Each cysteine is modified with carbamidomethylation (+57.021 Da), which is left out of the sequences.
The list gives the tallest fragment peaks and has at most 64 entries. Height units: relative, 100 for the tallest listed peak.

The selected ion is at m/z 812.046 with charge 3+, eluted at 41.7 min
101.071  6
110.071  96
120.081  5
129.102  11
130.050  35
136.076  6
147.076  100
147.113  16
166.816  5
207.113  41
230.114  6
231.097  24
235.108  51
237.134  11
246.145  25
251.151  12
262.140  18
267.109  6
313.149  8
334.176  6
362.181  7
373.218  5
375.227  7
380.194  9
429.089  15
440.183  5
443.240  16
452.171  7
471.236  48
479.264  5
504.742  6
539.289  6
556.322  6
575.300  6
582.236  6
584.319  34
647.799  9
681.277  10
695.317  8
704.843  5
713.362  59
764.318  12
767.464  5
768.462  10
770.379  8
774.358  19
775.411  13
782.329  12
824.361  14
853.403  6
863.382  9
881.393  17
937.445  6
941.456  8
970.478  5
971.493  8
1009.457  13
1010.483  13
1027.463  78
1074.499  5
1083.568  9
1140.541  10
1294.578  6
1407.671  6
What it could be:
1. SFVHLEPMSHELPCGHTQTVQ (high, 95%)
Chemical formula: C105H160N30O33S2
Calculated mass: 2433.1206 Da
Explained intensity: 72%
Bonds covered: 11 of 20
Species: Homo sapiens
Stretches of unproven order: S1-F2, P7-M8, S9-E11, P13-C14, G15-T19
Identified fragments: y1 = 147.076, imm(H) = 110.071, y9 = 1027.463, b6 = 713.362, b2 = 235.108, b4 = 471.236, a2 = 207.113, y1-NH3 = 130.050, b5 = 584.319, y2 = 246.145, a4 = 443.240, y9-H2O = 1009.457, b9-H2O = 1010.483, internal HL = 251.151, internal VH = 237.134, internal PCGHTQ = 681.277, y10 = 1140.541, internal HLE = 380.194, b11++ = 647.799, b8 = 941.456, y7 = 770.379, y12-NH3++ = 695.317, internal HLE-H2O = 362.181, internal PCGH = 452.171, a5 = 556.322, b11 = 1294.578, internal PMSHE = 582.236, b3 = 334.176, imm(Q) = 101.071, b12 = 1407.671, internal TQ = 230.114, internal HE = 267.109, internal VHLE = 479.264, imm(F) = 120.081

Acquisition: Sampled organism(s): Homo sapiens. Sample conditions: clinical group: histologically normal; time: adult; material: monocytes; extract: SDS-PAGE gel protein fractionation; method: gel fractionation, LTQ Orbitrap Velos; fraction: 20. Peptides were fragmented with HCD.